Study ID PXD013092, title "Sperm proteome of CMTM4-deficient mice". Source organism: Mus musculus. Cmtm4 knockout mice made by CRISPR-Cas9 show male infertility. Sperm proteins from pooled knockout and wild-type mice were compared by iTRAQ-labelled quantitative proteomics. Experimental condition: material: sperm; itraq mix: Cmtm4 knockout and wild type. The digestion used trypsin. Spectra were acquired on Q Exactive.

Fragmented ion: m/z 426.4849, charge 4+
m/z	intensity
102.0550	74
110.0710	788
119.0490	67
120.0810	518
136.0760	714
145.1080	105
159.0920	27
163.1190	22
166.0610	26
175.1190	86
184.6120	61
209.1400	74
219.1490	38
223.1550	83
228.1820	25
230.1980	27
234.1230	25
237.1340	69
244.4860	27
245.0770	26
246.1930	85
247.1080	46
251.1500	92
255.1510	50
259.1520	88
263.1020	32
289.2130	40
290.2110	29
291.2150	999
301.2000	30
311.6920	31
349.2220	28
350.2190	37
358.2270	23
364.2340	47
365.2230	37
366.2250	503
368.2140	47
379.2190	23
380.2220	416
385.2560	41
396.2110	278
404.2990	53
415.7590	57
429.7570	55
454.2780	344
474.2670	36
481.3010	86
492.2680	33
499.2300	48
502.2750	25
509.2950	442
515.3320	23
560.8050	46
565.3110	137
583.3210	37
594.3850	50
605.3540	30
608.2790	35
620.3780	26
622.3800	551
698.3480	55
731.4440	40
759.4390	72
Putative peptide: [iTRAQ4plex]-NHLLHVFDEYK[iTRAQ4plex] - 99%
PTMs: an iTRAQ 4-plex tag on the N-terminus and an iTRAQ 4-plex tag on K11 | Formula: C74[13C]6H119N19[15N]2O20 | Observed mass: 1701.910 Da
Marked peaks:
102.0550	imm E
110.0710	imm H
120.0810	imm F
136.0760	imm Y
145.1080	tag ion
209.1400	internal-HV-28
223.1550	internal-HL-28
237.1340	internal-HV
245.0770	internal-DE
251.1500	internal-HL
255.1510	b3^2
259.1520	b1
263.1020	internal-FD
291.2150	y1
311.6920	b4^2
350.2190	internal-LHV
364.2340	internal-HLL
368.2140	a2
380.2220	b5^2
396.2110	b2
429.7570	b6^2
454.2780	y2
481.3010	a3
492.2680	b3-17
499.2300	internal-HVFD
509.2950	b3
560.8050	b8^2
565.3110	y3-18
583.3210	y3
594.3850	a4
605.3540	b4-17
622.3800	b4
698.3480	y4
731.4440	a5
759.4390	b5